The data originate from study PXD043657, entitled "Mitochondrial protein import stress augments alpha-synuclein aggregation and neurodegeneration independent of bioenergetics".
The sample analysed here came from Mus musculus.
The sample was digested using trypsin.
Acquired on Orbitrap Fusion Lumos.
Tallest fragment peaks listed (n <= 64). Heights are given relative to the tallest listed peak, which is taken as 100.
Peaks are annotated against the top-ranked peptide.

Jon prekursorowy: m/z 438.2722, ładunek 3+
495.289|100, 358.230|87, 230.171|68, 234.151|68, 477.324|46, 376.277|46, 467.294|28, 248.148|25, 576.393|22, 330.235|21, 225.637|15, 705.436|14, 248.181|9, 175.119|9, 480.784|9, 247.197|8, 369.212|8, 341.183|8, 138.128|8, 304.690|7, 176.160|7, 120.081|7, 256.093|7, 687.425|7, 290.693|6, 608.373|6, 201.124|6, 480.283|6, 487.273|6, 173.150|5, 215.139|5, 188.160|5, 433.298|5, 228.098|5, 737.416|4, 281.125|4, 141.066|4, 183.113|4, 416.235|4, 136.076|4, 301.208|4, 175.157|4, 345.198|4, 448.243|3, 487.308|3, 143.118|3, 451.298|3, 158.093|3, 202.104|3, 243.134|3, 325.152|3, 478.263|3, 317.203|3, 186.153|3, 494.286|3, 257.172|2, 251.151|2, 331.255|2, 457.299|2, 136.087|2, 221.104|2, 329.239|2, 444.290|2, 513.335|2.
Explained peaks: 376.277 -> y1, 477.324 -> y2, 576.393 -> y3, 705.436 -> y4, 358.230 -> b1, 495.289 -> b2, 248.148 -> b2 2+, 608.373 -> b3, 304.690 -> b3 2+, 737.416 -> b4, 369.212 -> b4 2+, 687.425 -> y4-H2O, 478.263 -> b2-NH3, 330.235 -> a1, 467.294 -> a2, 183.113 -> int VT-H2O, 201.124 -> int VT, 215.139 -> int LE-CO, 243.134 -> int LE, 251.151 -> int HL, 230.171 -> intact tag
Candidate peptides: {"[TMT6plex]-QHLEVTK[TMT6plex]": "99%"}
Chemical formula: C53[13C]8H103N13[15N]2O16
Share of listed intensity explained: 66%
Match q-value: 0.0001
Precursor neutral mass: 1311.795 Da
Order not fixed by the main ion series: none